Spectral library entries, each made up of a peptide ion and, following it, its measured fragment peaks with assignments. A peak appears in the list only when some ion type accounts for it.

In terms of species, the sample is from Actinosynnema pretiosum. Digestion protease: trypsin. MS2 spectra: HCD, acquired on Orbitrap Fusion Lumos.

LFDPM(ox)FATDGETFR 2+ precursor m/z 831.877
120.081 30 "F immonium"
158.092 6 "y1-NH3"
175.119 20 "y1"
185.091 5 "internal DP-CO"
187.070 5 "internal GE"
213.086 3 "internal DP"
217.098 5 "internal PM(ox)-CO"
221.127 5 "internal TF-CO"
231.111 5 "internal TF-H2O"
233.164 20 "a2"
245.095 40 "internal PM(ox)"
249.122 5 "internal TF"
261.158 4 "b2"
263.101 4 "internal FD"
267.115 7 "internal M(ox)F-CO"
270.107 5 "internal ATD-H2O"
288.118 4 "internal ATD"
295.108 4 "internal M(ox)F"
305.160 10 "y2-NH3"
322.186 6 "y2"
360.121 5 "internal DPM(ox)"
376.187 4 "b3"
392.161 6 "internal PM(ox)F"
406.208 8 "y3-NH3"
423.234 17 "y3"
609.298 100 "y5"
707.298 5 "y6-NH3"
724.326 22 "y6"
807.361 5 "y7-H2O"
808.351 3 "y7-NH3"
825.373 39 "y7"
878.396 7 "y8-H2O"
896.408 45 "y8"
1025.471 6 "y9-H2O"
1043.477 55 "y9"
1126.507 25 "y10-CH4SO"
1223.567 30 "y11-CH4SO"
Certainty: very strong, 99%

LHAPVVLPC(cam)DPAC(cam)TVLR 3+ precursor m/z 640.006
110.071 6 "H immonium"
141.102 3 "internal AP-CO"
169.097 4 "internal AP"
169.133 4 "internal PV-CO"
175.119 11 "y1"
197.128 7 "internal PV"
209.103 5 "internal HA"
230.095 8 "internal PC(cam)-CO"
251.150 29 "b2"
258.091 7 "internal PC(cam)"
268.167 5 "internal APV"
276.064 5 "internal C(cam)D"
296.196 12 "internal PVV"
322.187 36 "b3"
329.126 5 "internal PAC(cam)"
367.234 3 "internal APVV"
373.117 19 "internal PC(cam)D"
408.721 6 "y7²⁺"
409.279 6 "internal PVVL"
430.177 3 "internal PAC(cam)T"
488.317 5 "y4"
518.306 13 "b5"
529.245 3 "internal PAC(cam)TV"
589.384 4 "a6"
617.376 19 "b6"
648.349 14 "y5"
719.386 14 "y6"
730.462 6 "b7"
798.432 3 "y7-H2O"
799.419 6 "y7-NH3"
816.439 100 "y7"
931.467 12 "y8"
1091.497 12 "y9"
1188.545 13 "y10"
Certainty: very strong, 99%

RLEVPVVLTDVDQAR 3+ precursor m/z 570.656
158.092 7 "y1-NH3"
169.133 5 "internal VP-CO"
175.119 23 "y1"
185.164 6 "internal VL-CO"
187.107 5 "internal DV-CO"
187.143 4 "internal LT-CO"
197.128 7 "internal VP"
213.159 3 "internal VL"
215.101 4 "internal DV"
215.139 4 "internal LT"
217.082 9 "internal TD"
229.128 6 "y2-NH3"
244.094 7 "internal DQ"
246.156 7 "y2"
298.181 8 "b5²⁺"
315.127 3 "internal DQA"
343.160 3 "internal VDQ"
356.204 4 "y3-H2O"
357.189 5 "y3-NH3"
371.239 5 "a3"
374.214 57 "y3"
382.207 9 "b3-NH3"
399.234 32 "b3"
470.307 14 "a4"
472.211 5 "y4-NH3"
481.276 6 "b4-NH3"
489.240 29 "y4"
498.303 90 "b4"
588.309 57 "y5"
595.352 7 "b5"
666.429 86 "a6"
677.393 4 "b6-NH3"
694.424 100 "b6"
703.336 44 "y6"
765.497 73 "a7"
786.368 3 "y7-H2O"
793.492 63 "b7"
804.383 60 "y7"
878.578 11 "a8"
899.455 8 "y8-H2O"
906.577 5 "b8"
917.468 29 "y8"
998.531 5 "y9-H2O"
1016.540 10 "y9"
1122.643 4 "b10"
Certainty: very strong, 99%

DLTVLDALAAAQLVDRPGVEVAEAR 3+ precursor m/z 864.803
158.092 7 "y1-NH3"
175.119 38 "y1"
185.128 8 "internal AL"
200.103 7 "internal AQ"
201.123 100 "a2"
229.117 55 "b2"
246.156 59 "y2"
256.165 8 "internal ALA"
271.140 8 "internal AAQ"
300.155 33 "internal LDA"
312.155 88 "b3-H2O"
330.165 28 "b3"
371.193 15 "internal DALA"
411.224 21 "b4-H2O"
429.233 8 "b4"
542.299 59 "y10²⁺"
545.303 19 "y5"
805.434 11 "y15²⁺"
840.953 16 "y16²⁺"
876.471 31 "y17²⁺"
927.489 51 "y9"
933.013 16 "y18²⁺"
968.537 37 "y19²⁺"
1026.049 33 "y20²⁺"
1066.560 17 "y10-NH3"
1082.589 28 "y21²⁺"
1132.120 10 "y22²⁺"
1181.594 12 "y11-NH3"
1280.649 14 "y12-NH3"
1592.841 7 "y15-NH3"
Certainty: very strong, 99%